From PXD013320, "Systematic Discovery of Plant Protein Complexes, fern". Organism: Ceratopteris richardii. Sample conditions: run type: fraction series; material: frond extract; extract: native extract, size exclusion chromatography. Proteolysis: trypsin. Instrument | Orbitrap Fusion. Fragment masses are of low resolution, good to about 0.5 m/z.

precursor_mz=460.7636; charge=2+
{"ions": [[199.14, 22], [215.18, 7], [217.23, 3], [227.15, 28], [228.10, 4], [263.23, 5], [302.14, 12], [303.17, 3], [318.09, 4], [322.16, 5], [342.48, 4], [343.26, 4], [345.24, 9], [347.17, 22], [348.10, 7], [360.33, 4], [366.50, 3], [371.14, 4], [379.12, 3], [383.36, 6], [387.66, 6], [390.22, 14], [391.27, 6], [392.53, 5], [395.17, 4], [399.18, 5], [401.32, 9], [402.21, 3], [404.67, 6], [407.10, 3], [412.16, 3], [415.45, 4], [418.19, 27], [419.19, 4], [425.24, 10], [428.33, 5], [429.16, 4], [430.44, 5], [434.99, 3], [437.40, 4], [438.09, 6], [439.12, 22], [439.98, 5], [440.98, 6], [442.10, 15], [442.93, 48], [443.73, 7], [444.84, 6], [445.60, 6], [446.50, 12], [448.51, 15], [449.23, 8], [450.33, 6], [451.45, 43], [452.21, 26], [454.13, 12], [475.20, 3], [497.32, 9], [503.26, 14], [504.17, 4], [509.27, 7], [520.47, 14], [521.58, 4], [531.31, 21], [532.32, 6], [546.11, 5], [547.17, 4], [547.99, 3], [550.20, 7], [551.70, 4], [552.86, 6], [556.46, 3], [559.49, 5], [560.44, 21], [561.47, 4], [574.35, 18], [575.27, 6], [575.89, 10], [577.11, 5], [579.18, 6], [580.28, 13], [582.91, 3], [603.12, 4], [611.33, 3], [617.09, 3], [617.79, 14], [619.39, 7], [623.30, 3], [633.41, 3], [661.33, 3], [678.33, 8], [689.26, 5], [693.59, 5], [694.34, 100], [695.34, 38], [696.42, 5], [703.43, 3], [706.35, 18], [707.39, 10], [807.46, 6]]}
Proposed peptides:
1. LIYIAGDR, 95%
Molecular formula: C42H69N11O12; Mass error: -0.1 ppm; Bonds covered: 5 of 7; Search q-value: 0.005; Protein match: glycerol-3-phosphate 1-O-acyltransferase (KP509_37G026000, A0A8T2Q7I8); Protein positions: 255-262; Organism: Ceratopteris richardii; Order not fixed by the main ion series: G6-R8
Matched peaks: 347.17: y3 | 418.19: y4 | 531.31: y5 | 694.34: y6 | 807.46: y7 | 227.15: b2 | 390.22: b3 | 503.26: b4 | 574.35: b5 | 199.14: a2 | 451.45: precursor-H2O++ | 419.19: y4 M+1 | 504.17: b4 M+1 | 532.32: y5 M+1 | 575.27: b5 M+1 | 695.34: y6 M+1